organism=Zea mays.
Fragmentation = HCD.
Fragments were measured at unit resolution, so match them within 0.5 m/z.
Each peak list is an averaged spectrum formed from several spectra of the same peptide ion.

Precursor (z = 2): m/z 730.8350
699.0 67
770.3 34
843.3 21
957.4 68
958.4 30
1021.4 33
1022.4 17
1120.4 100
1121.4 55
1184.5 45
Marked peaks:
* 770.3 = y6+
* 1021.4 = y9+
* 1184.5 = y10+
* 843.3 = b8-H2O+
* 1022.4 = y9+ iso1
Best candidate: YIYGGHVADYM(ox)R
Confidence: 90%
Modifications: oxidation on M11 | Calculated monoisotopic mass: 1459.6554 Da | Residues the ladder does not order: Y1-I2, G4-H6, V7-R12